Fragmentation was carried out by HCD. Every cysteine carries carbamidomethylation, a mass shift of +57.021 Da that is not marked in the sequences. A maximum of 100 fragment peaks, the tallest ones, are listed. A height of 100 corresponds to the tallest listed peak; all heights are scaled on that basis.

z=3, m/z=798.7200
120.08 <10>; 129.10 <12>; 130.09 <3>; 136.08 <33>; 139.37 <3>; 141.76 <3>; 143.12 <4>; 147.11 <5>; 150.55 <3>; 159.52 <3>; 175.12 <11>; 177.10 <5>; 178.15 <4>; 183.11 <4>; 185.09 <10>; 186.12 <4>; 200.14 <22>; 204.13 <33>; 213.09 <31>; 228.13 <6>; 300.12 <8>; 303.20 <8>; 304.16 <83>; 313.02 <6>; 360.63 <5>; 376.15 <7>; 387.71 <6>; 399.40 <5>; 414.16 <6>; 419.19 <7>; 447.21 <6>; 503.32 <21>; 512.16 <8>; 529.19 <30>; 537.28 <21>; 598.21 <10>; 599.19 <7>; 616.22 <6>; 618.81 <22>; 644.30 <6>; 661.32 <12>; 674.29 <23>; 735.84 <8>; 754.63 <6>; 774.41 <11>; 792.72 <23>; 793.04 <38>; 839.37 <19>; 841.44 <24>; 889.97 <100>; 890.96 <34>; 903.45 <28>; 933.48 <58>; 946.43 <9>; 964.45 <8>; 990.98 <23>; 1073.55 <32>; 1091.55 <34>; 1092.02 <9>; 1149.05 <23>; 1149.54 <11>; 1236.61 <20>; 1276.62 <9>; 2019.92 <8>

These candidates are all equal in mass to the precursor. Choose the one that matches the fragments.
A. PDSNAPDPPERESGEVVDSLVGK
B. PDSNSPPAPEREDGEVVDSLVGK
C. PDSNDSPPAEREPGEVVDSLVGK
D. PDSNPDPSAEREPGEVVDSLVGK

Option: C; peptide: PDSNDSPPAEREPGEVVDSLVGK. The number of matched b and y ions is 12 for A, 12 for B, 17 for C and 12 for D.

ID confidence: 99%
Peak labels:
mz,ion
147.11,y1+
204.13,y2+
303.20,y3+
503.32,y5+
841.44,y16++
889.97,y17++
933.48,y18++
990.98,y19++
1091.55,y21++
1149.05,y22++
213.09,b2+
300.12,b3+
414.16,b4+
529.19,b5+
616.22,b6+
839.37,b16++
946.43,b18++
129.10,y1-H2O+
130.09,y1-NH3+
186.12,y2-H2O+
512.16,b5-NH3+
598.21,b6-H2O+
599.19,b6-NH3+
185.09,a2+
792.72,parent-H2O+++
793.04,parent-NH3+++